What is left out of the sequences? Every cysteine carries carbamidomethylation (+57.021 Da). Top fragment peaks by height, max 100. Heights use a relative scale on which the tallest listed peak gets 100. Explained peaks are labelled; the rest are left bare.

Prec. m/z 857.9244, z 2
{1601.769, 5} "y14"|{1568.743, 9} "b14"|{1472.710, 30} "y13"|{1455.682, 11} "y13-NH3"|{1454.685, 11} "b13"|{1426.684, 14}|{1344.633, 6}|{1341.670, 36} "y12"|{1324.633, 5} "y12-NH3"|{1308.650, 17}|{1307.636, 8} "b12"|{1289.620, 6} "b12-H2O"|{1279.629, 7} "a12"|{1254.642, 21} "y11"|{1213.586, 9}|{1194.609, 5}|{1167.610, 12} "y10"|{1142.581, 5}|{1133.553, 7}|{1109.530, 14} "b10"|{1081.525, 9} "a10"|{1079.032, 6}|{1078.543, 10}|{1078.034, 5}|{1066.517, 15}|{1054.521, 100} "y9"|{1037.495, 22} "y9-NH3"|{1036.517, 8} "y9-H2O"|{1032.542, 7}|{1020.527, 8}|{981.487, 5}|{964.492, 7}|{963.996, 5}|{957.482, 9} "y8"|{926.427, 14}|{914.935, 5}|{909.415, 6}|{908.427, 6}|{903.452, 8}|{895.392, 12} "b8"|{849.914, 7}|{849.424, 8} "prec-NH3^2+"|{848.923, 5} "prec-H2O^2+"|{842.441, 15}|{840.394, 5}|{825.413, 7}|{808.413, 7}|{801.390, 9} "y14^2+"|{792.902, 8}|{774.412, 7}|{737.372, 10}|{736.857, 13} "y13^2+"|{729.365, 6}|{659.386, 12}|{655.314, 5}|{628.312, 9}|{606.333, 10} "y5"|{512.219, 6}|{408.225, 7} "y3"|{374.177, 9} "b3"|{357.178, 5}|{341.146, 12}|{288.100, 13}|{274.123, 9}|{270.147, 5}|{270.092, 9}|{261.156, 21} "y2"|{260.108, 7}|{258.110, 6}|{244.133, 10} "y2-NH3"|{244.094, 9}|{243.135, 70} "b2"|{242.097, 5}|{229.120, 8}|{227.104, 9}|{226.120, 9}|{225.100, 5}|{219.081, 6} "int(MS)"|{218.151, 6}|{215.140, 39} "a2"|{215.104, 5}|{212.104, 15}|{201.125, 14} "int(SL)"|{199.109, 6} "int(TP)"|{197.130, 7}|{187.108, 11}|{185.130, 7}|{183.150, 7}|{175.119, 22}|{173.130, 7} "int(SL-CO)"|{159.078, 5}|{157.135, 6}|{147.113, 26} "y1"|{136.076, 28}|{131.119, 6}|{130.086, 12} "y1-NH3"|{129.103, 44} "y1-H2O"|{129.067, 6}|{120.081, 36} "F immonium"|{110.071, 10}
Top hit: LEMSSLPDLTPTFNK + a sodium ion in place of a proton (+21.982 Da) (site open)
P(correct): 0.90
Protein match: Laminin subunit beta-3 (LAMB3, Q13751) | Neutral mass: 1713.834 Da

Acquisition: The specimen is from Homo sapiens. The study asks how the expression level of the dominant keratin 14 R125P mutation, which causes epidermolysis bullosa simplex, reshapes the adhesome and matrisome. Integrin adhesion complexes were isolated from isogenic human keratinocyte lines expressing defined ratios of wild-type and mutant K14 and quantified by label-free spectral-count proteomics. Cells grown 72 h, crosslinked with DTBP, lysed in RIPA, cell bodies washed off, adhesion complexes scraped, acetone-precipitated, in-gel trypsin digested; nanoLC-MS/MS (UltiMate 3000, Q Exactive HF, 60 min gradient), Mascot/Scaffold spectral counting. The sample: material: integrin adhesion complexes from keratinocytes; time: 72 h culture; extract: DTBP-crosslinked integrin adhesion complex isolation, in-gel trypsin digestion. enzyme=trypsin. Measured on Q Exactive HF.